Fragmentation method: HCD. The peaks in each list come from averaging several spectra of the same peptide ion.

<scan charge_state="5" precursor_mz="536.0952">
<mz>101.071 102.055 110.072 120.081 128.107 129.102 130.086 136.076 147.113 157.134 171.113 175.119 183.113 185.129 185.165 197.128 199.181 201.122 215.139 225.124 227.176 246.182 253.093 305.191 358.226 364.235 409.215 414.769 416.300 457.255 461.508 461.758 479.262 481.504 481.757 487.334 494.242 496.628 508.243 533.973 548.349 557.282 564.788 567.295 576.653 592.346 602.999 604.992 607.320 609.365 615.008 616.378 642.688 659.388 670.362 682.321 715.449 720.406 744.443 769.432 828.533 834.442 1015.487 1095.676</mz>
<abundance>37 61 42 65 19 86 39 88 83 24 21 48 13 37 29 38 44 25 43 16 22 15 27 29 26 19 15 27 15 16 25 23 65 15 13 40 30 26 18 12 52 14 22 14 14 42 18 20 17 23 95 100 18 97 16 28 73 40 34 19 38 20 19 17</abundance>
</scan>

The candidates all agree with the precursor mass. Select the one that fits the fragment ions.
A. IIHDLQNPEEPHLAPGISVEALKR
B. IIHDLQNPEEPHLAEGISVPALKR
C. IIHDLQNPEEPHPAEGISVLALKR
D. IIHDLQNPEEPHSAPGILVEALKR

Candidate D: IIHDLQNPEEPHSAPGILVEALKR.

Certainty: confident
Identified fragments: {"101.071": "imm. Q", "102.055": "imm. E", "110.072": "imm. H", "157.134": "internal AL-28", "171.113": "internal GI", "175.119": "y1", "185.129": "internal AL", "199.181": "a2", "227.176": "b2", "253.093": "internal HD", "358.226": "y6(2+)", "364.235": "b3", "409.215": "b7-17(2+)", "414.769": "y7(2+)", "416.300": "y3", "479.262": "b4", "487.334": "y4", "494.242": "internal HDLQ", "496.628": "y14(3+)", "548.349": "y10(2+)", "592.346": "b5", "609.365": "internal PGILVE", "615.008": "y17(3+)", "616.378": "y5", "715.449": "y6", "720.406": "b6", "744.443": "y14(2+)", "828.533": "y7", "834.442": "b7"}